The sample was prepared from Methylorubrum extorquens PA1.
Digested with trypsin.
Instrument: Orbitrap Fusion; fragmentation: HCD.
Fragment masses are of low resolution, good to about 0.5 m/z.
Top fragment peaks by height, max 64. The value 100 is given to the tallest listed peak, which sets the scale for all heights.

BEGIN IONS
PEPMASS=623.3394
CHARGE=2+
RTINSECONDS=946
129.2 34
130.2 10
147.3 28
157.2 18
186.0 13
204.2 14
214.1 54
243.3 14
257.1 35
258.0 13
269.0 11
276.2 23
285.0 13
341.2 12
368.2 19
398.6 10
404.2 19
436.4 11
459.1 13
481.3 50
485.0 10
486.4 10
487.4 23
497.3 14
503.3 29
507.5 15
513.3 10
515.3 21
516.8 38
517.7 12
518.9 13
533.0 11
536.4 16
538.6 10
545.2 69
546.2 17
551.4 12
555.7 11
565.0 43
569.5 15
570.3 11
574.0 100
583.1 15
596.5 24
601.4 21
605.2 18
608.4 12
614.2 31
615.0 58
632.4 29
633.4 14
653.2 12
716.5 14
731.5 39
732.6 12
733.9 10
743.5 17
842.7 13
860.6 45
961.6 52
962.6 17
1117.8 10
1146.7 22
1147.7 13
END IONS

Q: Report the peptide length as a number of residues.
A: The peptide has 12 residues.

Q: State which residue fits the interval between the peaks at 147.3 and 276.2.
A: Spacing 128.9 -> glutamate (E), residue mass 129.0.

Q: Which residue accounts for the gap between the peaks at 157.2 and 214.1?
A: The difference is 56.9, which corresponds to glycine (G), residue mass 57.0.

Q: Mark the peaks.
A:
129.2  a2 or y1-H2O
147.3  y1
157.2  b2
186.0  a3
214.1  b3
276.2  y2
285.0  b4
368.2  b5-H2O
404.2  y3
481.3  y8^2
497.3  b6-H2O
503.3  y4
515.3  b6
516.8  y9^2
545.2  y10^2
574.0  y11^2
632.4  y5
633.4  y5 iso1
731.5  y6
732.6  y6 iso1
743.5  b8
860.6  y7
961.6  y8
962.6  y8 iso1
1146.7  y11
1147.7  y11 iso1

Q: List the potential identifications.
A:
#1 VGGATEVEVKEK, probability 99%

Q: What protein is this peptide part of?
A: Chaperonin GroEL (groEL, A0A1S1NYT7), residues 381 to 392; the same sequence is also encoded elsewhere (other genes: 2).

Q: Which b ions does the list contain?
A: b2, b3, b4, b6 and b8.

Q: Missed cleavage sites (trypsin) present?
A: 1 in total, after K10.